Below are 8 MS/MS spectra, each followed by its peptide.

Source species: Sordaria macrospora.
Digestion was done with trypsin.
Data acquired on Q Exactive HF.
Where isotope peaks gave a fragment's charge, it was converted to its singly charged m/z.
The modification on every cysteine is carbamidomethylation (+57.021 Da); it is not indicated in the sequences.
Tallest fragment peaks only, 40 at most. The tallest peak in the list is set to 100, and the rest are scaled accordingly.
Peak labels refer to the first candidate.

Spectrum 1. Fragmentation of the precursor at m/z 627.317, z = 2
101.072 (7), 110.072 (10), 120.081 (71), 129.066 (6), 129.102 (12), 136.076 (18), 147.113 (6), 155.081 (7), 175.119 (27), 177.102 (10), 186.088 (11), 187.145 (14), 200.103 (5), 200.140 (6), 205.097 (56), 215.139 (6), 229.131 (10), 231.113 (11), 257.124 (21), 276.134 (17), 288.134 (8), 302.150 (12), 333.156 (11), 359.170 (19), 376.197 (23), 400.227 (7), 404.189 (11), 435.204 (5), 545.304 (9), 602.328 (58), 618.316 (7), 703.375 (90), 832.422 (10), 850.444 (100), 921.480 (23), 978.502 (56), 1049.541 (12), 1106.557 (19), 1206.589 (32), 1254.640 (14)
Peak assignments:
  175.119 y1 +R
  545.304 y5
  602.328 y6 +G
  703.375 y7 +T
  850.444 y8 +F
  921.480 y9 +A
  978.502 y10 +G
  1049.541 y11 +A
  1106.557 y12 +G
  205.097 b2 +FG
  276.134 b3 +A
  333.156 b4 +G
  404.189 b5 +A
  177.102 a2
  376.197 a5
  618.316 p-H2O(2+)
  101.072 int GA-CO
  129.066 int GA
  186.088 int GAG
  200.103 int AGA
  257.124 int GAGA
  120.081 imm. F
Rank 1: FGAGAFTGGAIER
Match confidence: confident
Mods: none
Residues whose order the peaks leave open: G9-E12

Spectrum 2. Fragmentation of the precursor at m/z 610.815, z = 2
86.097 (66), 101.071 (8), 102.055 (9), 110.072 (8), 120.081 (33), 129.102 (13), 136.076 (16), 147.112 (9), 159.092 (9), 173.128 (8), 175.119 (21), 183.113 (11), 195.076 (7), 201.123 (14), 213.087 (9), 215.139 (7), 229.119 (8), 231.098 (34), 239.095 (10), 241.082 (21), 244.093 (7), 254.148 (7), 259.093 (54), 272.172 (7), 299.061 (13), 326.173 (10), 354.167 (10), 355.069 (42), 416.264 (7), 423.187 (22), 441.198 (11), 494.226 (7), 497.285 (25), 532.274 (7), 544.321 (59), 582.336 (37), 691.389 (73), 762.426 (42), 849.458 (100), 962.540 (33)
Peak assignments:
  175.119 y1 +R
  416.264 y3 +QL
  544.321 y5 +GA
  691.389 y6 +F
  762.426 y7 +A
  849.458 y8 +S
  962.540 y9 +I
  259.093 b2 +EE
  241.082 b2-H2O
  354.167 b3-H2O
  441.198 b4-H2O
  102.055 a1
  231.098 a2
  173.128 int IS-CO
  183.113 int IS-H2O
  201.123 int IS
  86.097 imm. L/I
  101.071 imm. Q
  120.081 imm. F
Rank 1: EEISAFGAQLR
Match confidence: confident
Mods: none
Residues whose order the peaks leave open: G7-A8, Q9-L10

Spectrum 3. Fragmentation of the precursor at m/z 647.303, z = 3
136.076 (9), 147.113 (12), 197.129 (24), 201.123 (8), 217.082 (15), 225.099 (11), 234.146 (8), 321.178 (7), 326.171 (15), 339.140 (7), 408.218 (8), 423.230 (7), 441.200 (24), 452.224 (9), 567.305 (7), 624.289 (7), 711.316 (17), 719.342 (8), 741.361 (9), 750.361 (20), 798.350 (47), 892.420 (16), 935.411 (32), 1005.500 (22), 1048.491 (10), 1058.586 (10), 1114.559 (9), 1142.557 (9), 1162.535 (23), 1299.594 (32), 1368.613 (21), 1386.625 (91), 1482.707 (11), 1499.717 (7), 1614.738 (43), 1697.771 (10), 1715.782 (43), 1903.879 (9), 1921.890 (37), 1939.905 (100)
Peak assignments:
  147.113 y1 +K
  234.146 y2 +S
  321.178 y3 +S
  624.289 y6 +ESS
  711.316 y7 +S
  798.350 y8 +S
  935.411 y9 +H
  1048.491 y10 +L
  1162.535 y11 +N
  1299.594 y12 +H
  1386.625 y13 +S
  1499.717 y14 +I
  750.361 y14(2+)
  1614.738 y15 +D
  1715.782 y16 +T
  326.171 b3 +[Gln->pyro-Glu]-QIT
  441.200 b4 +D
  892.420 b8
  1005.500 b9 +L
  1142.557 b10 +H
  1368.613 y13-H2O
  741.361 y14-H2O(2+)
  1697.771 y16-H2O
  197.129 a2
  1114.559 a10
  1939.905 p
  201.123 int IS
  217.082 int TD
  225.099 int SH
  339.140 int SHN
  452.224 int ISHN
Rank 1: [Gln->pyro-Glu]-QITDISHNLHSSESSSSK
Match confidence: confident
Mods: cyclisation to pyroglutamate on the N-terminus
Residues whose order the peaks leave open: Q1-I2, E13-S15

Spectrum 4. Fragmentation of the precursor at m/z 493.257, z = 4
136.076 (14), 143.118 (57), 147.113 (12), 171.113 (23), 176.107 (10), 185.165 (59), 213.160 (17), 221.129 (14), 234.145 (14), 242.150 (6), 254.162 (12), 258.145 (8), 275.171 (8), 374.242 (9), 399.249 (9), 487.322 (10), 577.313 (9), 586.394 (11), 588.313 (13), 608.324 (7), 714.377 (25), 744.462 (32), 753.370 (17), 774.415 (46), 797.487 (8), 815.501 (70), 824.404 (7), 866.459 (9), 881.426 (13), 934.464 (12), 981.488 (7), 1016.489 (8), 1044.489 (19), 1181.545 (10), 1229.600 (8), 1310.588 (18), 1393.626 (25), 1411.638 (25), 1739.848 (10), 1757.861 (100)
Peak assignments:
  147.113 y1 +K
  234.145 y2 +S
  577.313 y5 +ETI
  714.377 y6 +H
  934.464 y8 +GY
  1757.861 y15
  213.160 b2 +LV
  1739.848 y15-H2O
  753.370 b13-NH3(2+)
  185.165 a2
  136.076 imm. Y
Rank 1: LVPRPWASEGYHETISK
Match confidence: fairly confident
Mods: none
Residues whose order the peaks leave open: L1-V2, P3-E9, G10-Y11, E13-I15

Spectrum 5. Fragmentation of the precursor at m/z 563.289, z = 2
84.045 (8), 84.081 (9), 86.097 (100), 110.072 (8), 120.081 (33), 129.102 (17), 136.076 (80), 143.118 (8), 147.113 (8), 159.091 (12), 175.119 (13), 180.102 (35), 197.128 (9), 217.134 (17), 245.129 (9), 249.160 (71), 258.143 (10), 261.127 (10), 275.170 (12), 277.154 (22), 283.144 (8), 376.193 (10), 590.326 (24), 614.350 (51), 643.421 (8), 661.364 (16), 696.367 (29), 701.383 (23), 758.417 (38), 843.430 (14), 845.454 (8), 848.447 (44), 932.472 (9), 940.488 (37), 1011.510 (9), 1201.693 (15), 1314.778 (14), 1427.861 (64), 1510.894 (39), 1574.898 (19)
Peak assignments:
  175.119 y1 +R
  696.367 y6
  843.430 y7 +F
  940.488 y8 +P
  120.081 imm. F
Rank 1: ANPFSFSVTR
Match confidence: fairly confident
Mods: none
Residues whose order the peaks leave open: A1-N2, S5-T9

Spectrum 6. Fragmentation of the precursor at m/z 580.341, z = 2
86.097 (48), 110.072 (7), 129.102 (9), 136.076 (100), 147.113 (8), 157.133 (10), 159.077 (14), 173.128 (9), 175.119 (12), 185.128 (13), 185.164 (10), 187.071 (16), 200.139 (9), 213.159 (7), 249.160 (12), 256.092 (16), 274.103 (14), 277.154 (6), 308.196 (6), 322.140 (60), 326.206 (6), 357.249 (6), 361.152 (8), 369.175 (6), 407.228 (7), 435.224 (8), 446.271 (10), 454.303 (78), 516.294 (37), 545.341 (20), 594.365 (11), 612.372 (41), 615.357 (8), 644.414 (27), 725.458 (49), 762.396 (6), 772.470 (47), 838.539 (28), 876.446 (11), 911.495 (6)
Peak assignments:
  147.113 y1 +K
  357.249 y3 +PI
  454.303 y4 +P
  612.372 y6 +GT
  725.458 y7 +L
  838.539 y8 +L
  159.077 b2 +TG
  322.140 b3 +Y
  435.224 b4 +L
  129.102 y1-H2O
  594.365 y6-H2O
  407.228 a4
  249.160 int YL-CO
  277.154 int YL
  308.196 int PPI
  86.097 imm. L/I
  136.076 imm. Y
Rank 1: TGYLLGTPPIK
Match confidence: confident
Mods: none
Residues whose order the peaks leave open: T1-G2, G6-T7, P9-I10

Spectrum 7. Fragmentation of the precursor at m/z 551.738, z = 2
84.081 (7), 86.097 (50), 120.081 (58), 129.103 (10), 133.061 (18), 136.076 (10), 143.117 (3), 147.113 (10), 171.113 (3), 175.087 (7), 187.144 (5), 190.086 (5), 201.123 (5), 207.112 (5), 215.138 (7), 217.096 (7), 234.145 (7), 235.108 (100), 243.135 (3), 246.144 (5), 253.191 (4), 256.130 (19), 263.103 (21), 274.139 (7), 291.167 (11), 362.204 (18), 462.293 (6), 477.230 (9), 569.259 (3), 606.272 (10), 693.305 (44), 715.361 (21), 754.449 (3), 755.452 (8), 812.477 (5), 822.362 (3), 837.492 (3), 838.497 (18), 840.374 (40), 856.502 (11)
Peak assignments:
  147.113 y1 +K
  234.145 y2 +S
  291.167 y3 +G
  362.204 y4 +A
  477.230 y5 +D
  606.272 y6 +E
  693.305 y7 +S
  840.374 y8 +F
  263.103 b2 +DF
  129.103 y1-H2O
  274.139 y3-NH3
  822.362 y8-H2O
  235.108 a2
  84.081 imm. K-NH3
  120.081 imm. F
Rank 1: DFFSEDAGSK
Match confidence: confident
Mods: none
Residues whose order the peaks leave open: D1-F2

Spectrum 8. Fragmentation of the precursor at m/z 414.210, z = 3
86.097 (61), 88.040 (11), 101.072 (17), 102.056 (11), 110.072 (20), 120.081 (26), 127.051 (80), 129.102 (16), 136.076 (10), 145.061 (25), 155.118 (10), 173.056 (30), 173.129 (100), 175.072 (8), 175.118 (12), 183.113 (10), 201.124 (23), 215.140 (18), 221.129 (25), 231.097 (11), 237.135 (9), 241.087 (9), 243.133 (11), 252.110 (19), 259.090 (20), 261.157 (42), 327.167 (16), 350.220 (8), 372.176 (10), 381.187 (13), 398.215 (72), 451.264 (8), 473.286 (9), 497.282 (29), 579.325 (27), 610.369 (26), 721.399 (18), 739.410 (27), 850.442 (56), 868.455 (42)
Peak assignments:
  261.157 y2 +NK
  398.215 y3 +H
  497.282 y4 +V
  610.369 y5 +L
  739.410 y6 +E
  868.455 y7 +E
  173.056 b2 +GD
  129.102 y1-H2O
  381.187 y3-NH3
  721.399 y6-H2O
  850.442 y7-H2O
  145.061 a2
  173.129 int SL-CO
  183.113 int SL-H2O
  201.124 int SL
  215.140 int LE-CO
  237.135 int VH
  243.133 int LE
  252.110 int HN
  350.220 int LVH
  372.176 int LEE
  86.097 imm. L/I
  88.040 imm. D
  102.056 imm. E
  110.072 imm. H
Rank 1: GDSLEELVHNK
Match confidence: confident
Mods: none
Residues whose order the peaks leave open: G1-D2, S3-L4, N10-K11